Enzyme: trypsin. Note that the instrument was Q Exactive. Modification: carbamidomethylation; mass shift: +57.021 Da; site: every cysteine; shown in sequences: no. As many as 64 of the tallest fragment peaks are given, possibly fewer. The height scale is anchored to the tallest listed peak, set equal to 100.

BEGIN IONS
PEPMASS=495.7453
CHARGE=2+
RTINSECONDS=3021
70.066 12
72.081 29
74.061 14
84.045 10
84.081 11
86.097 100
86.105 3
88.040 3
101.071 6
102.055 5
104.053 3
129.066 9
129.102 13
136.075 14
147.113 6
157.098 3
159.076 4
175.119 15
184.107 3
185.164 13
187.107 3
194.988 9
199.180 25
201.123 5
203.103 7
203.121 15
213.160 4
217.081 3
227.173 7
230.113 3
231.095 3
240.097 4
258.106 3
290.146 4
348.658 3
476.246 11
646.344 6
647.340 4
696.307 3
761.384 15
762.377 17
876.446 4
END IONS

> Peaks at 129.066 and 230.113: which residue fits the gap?
That is a gap of 101.047, so it matches threonine (T) (residue mass 101.048).

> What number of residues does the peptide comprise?
Residues: 10.

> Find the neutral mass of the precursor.
989.476 Da, the result of (m/z minus 1.00728) times 2.

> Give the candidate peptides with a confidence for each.
AGTDGISVDR, near certain

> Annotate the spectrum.
immonium V 72.081
immonium T 74.061
immonium L/I 86.097
immonium D 88.040
a2 101.071
b2 129.066
internal GT 159.076
y1 175.119
internal SV 187.107
internal IS 201.123
internal TD 217.081
b3 230.113
y2 290.146
y4 476.246
y7 761.384

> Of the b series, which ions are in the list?
b2 and b3.